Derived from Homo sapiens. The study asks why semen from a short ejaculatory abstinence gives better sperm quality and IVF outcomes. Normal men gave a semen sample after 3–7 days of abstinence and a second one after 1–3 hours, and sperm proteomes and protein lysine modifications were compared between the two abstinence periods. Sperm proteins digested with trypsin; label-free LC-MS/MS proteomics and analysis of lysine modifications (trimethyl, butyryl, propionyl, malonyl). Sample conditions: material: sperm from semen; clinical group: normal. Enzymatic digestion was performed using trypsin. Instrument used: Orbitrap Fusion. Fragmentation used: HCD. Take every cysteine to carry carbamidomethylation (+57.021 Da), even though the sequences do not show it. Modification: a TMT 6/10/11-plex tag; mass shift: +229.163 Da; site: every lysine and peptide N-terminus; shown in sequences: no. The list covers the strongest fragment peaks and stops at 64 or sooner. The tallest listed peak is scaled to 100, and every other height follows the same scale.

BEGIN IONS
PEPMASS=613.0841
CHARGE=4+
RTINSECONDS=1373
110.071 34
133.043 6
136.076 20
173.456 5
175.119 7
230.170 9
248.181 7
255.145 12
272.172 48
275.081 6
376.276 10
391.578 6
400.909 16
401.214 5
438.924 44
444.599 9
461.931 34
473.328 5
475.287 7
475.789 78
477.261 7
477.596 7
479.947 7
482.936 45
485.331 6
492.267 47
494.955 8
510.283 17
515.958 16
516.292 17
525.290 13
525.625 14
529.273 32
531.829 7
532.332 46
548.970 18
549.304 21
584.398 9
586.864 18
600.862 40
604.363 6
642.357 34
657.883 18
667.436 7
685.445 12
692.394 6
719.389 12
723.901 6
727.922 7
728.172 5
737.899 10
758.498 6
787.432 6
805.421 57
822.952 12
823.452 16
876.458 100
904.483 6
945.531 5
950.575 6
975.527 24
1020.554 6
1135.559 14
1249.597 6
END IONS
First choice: FKTDLHNCVAYIQEPR
Probability correct: 0.99
Modifications: only the fixed ones
Elemental formula: C104[13C]8H175N27[15N]2O30S
Theoretical neutral mass: 2448.2989 Da
Error: +3.4 ppm
Share of listed intensity explained: 72%
Cleavages seen: 12 of 15
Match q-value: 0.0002
From protein: Cilia- and flagella-associated protein 57 (CFAP57, Q96MR6)
Protein positions: 1053-1068
Taxon: Homo sapiens
Neutral mass: 2448.307 Da
Peak assignments: 876.46 (y7) | 475.79 (b4²⁺) | 805.42 (y6) | 272.17 (y2) | 492.27 (b8³⁺) | 532.33 (b5²⁺) | 438.92 (b7³⁺) | 600.86 (b6²⁺) | 642.36 (y5) | 110.07 (Imm-H) | 529.27 (y4) | 975.53 (y8) | 549.30 (b10³⁺ M+1) | 136.08 (Imm-Y) | 657.88 (b7²⁺) | 548.97 (b10³⁺) | 400.91 (b6³⁺) | 823.45 (b10²⁺ M+1) | 1135.56 (y9) | 525.63 (b9³⁺ M+1) | 525.29 (b9³⁺) | 255.15 (y2-NH3) | 822.95 (b10²⁺) | 737.90 (b8²⁺) | 230.17 (intact tag) | 175.12 (y1) | 275.08 (internal NC) | 133.04 (Imm-C(cam)) | 787.43 (b9²⁺) | 904.48 (b11²⁺) | 950.58 (b4) | 1249.60 (y10) | 401.21 (y3)